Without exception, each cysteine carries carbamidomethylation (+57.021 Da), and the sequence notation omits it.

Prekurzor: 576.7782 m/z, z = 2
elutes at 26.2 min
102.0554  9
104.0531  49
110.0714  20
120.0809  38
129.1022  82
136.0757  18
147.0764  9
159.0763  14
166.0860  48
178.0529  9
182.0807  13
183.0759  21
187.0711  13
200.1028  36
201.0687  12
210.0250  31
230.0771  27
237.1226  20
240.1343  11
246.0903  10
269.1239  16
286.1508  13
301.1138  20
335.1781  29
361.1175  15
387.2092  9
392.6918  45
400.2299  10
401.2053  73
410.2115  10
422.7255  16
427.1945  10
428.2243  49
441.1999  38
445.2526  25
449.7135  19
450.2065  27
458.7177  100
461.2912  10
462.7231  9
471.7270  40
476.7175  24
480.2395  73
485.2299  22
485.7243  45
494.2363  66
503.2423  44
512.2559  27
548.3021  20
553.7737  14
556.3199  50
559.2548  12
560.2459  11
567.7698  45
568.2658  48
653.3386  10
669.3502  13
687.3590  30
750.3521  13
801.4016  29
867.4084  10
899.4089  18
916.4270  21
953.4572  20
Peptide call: ERAAKMNDAF (confidence 99%)
Modifications: none; Formula: C48H77N15O16S; Calculated monoisotopic mass: 1151.5393 Da; Error: +2.2 ppm; Share of listed intensity explained: 62%; Backbone bonds with an ion: 8 of 9; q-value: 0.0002; Source protein: ATP synthase F(1) complex subunit alpha, mitochondrial (ATP5F1A, P25705); Protein's organism: Homo sapiens; Neutral mass: 1151.542 Da; Residues the ladder does not order: none
Fragment matches: 102.06 -> a1, 104.05 -> imm M, 120.08 -> imm F, 159.08 -> int DA-CO, 166.09 -> y1, 187.07 -> int DA, 230.08 -> int ND, 237.12 -> y2, 246.09 -> int MN, 269.12 -> b2-NH3, 286.15 -> b2, 301.11 -> int NDA, 335.18 -> b6-H2O^2+, 361.12 -> int MND, 392.69 -> b7-NH3^2+, 400.23 -> a4, 401.21 -> b7^2+, 410.21 -> b4-H2O, 428.22 -> b4, 449.71 -> b8-H2O^2+, 450.21 -> b8-NH3^2+, 458.72 -> b8^2+, 485.23 -> b9-H2O^2+, 485.72 -> b9-NH3^2+, 494.24 -> b9^2+, 512.26 -> y9^2+, 556.32 -> b5, 567.77 -> p-H2O^2+, 568.27 -> p-NH3^2+, 669.35 -> b6-H2O, 687.36 -> b6, 801.40 -> b7, 867.41 -> y8, 899.41 -> b8-NH3, 916.43 -> b8

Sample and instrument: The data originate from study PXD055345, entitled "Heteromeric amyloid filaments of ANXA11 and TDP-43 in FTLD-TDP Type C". The sample was taken from Homo sapiens. Conditions of this sample: material: prefrontal cortex, sarkosyl-insoluble filament extract; clinical group: FTLD-TDP type C; extract: sarkosyl-insoluble, chymotrypsin digest; fraction: 1. Digestion protease: chymotrypsin. The mass spectrometer used was Q Exactive Plus, with HCD as the fragmentation method.